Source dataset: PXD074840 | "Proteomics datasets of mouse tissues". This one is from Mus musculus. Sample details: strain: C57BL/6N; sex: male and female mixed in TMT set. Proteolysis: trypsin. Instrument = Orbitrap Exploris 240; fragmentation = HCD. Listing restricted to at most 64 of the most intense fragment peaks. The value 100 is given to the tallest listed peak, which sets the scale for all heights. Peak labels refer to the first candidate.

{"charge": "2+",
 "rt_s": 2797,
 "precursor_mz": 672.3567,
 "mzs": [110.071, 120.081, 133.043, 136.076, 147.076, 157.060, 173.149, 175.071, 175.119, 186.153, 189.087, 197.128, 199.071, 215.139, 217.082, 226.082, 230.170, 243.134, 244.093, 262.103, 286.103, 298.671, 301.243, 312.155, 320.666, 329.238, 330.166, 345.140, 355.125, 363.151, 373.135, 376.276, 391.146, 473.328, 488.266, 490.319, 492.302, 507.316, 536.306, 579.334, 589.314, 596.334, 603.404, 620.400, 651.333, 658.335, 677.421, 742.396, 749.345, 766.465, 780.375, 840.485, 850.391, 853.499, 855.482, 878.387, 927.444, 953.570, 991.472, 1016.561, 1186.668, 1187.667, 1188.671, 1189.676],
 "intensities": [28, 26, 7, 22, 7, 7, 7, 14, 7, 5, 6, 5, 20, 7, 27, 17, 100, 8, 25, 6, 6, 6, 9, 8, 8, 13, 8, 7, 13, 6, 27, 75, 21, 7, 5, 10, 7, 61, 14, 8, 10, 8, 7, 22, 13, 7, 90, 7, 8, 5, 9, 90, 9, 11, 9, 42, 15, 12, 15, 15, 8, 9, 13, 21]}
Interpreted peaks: 376.276 (y1 +K[TMT6plex]); 507.316 (y2 +M); 620.400 (y3 +L); 677.421 (y4 +G); 840.485 (y5 +Y); 953.570 (y6 +I); 175.071 (b2 +SS); 262.103 (b3 +S); 391.146 (b4 +E); 157.060 (b2-H2O); 244.093 (b3-H2O); 373.135 (b4-H2O); 147.076 (a2); 363.151 (a4); 189.087 (int(SE-CO)); 199.071 (int(SE-H2O)); 215.139 (int(EI-CO)); 217.082 (int(SE)); 243.134 (int(EI)); 312.155 (int(SEI-H2O)); 330.166 (int(SEI)); 136.076 (immonium Y); 230.170 (tag ion)
Candidates: {"SSSEIYGLMK[TMT6plex]": 0.99}
Modifications: a TMT 6/10/11-plex tag on K10 | Chemical formula: C56[13C]4H99N12[15N]O19S | Mass error: -1.3 ppm | Bonds covered: 8 of 9 | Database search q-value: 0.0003 | Source protein: Glycerol kinase (Gk, Q64516) | Residues: 235-244 | Organism: Mus musculus | Observed mass: 1342.699 Da | Residues the ladder does not order: none